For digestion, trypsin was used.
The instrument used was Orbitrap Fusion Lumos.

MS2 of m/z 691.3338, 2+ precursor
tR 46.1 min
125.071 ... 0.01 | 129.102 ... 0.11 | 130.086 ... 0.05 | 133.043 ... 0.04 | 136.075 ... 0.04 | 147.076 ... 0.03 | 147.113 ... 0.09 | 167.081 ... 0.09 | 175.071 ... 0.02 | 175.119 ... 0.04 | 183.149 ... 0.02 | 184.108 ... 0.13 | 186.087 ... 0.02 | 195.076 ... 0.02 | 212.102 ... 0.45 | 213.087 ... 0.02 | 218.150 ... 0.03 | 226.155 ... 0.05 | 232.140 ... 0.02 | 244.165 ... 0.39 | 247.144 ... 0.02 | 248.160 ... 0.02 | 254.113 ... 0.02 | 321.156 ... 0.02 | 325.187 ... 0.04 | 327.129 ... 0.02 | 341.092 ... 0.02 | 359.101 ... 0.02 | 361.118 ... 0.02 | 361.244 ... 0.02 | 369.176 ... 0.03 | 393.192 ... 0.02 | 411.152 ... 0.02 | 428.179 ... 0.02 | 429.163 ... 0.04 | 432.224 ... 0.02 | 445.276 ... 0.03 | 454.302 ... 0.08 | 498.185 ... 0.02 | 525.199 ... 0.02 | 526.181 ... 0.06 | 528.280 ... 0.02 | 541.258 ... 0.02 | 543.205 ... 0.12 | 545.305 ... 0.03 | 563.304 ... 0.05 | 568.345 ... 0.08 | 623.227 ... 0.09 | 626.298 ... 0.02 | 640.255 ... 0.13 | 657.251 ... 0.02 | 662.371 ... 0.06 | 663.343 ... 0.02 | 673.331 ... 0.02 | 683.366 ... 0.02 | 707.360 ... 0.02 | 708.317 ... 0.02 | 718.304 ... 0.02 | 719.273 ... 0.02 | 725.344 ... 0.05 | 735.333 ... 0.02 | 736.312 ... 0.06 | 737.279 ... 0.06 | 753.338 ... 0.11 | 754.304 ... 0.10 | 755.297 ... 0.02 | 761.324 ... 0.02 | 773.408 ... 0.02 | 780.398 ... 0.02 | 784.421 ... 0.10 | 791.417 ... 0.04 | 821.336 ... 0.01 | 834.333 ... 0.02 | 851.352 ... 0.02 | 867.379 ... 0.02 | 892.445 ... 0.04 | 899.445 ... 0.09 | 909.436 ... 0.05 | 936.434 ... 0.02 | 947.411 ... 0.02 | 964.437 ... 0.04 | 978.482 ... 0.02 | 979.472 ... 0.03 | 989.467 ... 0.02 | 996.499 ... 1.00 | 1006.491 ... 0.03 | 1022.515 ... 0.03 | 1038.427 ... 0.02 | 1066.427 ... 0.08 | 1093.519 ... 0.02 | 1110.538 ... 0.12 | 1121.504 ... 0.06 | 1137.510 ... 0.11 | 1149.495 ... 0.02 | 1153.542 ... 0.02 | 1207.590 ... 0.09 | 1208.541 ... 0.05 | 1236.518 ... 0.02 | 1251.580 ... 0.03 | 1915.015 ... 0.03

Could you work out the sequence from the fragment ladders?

Neutral mass 1380.653 Da (precursor m/z 691.3338, 2+).

In the y series, reading runs from the C-terminus and begins at water plus a proton (19.018):
y1 147.113: +128.095 = K
y2 244.165: +97.052 = P
y4 454.302: +210.137 = a gap that could be L/I + P
y5 568.345: +114.043 = N
y6 683.366: +115.021 = D
y7 784.421: +101.055 = T
y8 899.445: +115.024 = D
y9 996.499: +97.054 = P
y10 1110.538: +114.039 = N
y11 1207.590: +97.052 = P
Final y -> MH+: 174.07 = tentatively S + S

Sequence with mass gaps: (174.07 Da)PNPDTDN(210.137 Da)PK.

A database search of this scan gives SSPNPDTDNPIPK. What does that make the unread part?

The gap of 174.07 is SS, calculated 174.064.
The gap of 210.137 is PI, calculated 210.137.
Its calculated mass is 1380.652 Da, and the precursor gives 1380.653.

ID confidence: 99%
Peaks accounted for: 996.499 = y9 | 244.165 = y2 | 640.255 = internal PNPDTD | 1110.538 = y10 | 543.205 = internal PDTDN | 129.102 = y1-H2O | 784.421 = y7 | 899.445 = y8 | 1207.590 = y11 | 147.113 = y1 | 454.302 = y4 | 568.345 = y5 | 226.155 = y2-H2O | 130.086 = y1-NH3 | 429.163 = internal PDTD | 325.187 = internal NPI | 147.076 = a2 | 979.472 = y9-NH3 | 683.366 = y6 | 254.113 = b3-H2O | 978.482 = y9-H2O | 428.179 = internal NPDT | 327.129 = internal NPD | 1093.519 = y10-NH3 | 175.071 = b2